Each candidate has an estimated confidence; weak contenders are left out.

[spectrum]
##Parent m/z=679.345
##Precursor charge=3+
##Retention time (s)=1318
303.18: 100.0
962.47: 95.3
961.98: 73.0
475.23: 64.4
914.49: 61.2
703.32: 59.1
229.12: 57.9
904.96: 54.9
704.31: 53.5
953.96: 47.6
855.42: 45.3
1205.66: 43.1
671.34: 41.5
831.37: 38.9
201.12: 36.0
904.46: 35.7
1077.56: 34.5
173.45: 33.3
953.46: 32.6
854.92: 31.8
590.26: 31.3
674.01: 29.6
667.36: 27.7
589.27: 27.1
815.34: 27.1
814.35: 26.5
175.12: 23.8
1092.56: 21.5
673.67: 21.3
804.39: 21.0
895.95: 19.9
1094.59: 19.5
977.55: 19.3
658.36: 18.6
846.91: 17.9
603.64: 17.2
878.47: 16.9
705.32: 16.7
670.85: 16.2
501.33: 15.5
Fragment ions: 175.12 y1+, 303.18 y3+, 475.23 y5+, 589.27 y6+, 703.32 y7+, 831.37 y8+, 804.39 y14++, 854.92 y15++, 904.46 y16++, 961.98 y17++, 229.12 b2+, 914.49 b8+, 1077.56 b9+, 1205.66 b10+, 667.36 b11++, 814.35 y8-NH3+, 895.95 y16-NH3++, 953.46 y17-NH3++, 658.36 b11-H2O++, 201.12 a2+, 673.67 precursor-NH3+++, 674.01 precursor-NH3+++ iso1, 855.42 y15++ iso1, 904.96 y16++ iso1, 953.96 y17-NH3++ iso1, 962.47 y17++ iso1
Matches: {"IDVTSRLEYKQNNGDAGR": 0.99}
Elemental formula: C84H138N28O31
Monoisotopic mass: 2035.0083 Da
Explained intensity: 76%
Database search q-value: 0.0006
From protein: Major outer membrane protein (HMPREF0397_1003, D5RCR8)
Position in protein: 147-164
Taxon: Fusobacterium nucleatum
Neutral mass: 2035.013 Da
Order not fixed by the main ion series: S5-E8, G14-D15, A16-G17

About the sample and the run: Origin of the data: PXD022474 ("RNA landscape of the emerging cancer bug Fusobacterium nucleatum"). Biological source: Fusobacterium nucleatum subsp. nucleatum ATCC 23726. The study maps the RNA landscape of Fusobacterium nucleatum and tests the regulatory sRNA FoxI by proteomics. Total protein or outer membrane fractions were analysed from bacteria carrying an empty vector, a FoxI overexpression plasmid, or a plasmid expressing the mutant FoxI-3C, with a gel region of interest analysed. Sample conditions: strain: ATCC 23726. Digestion: trypsin. Instrument: Orbitrap Fusion (fragmentation by HCD).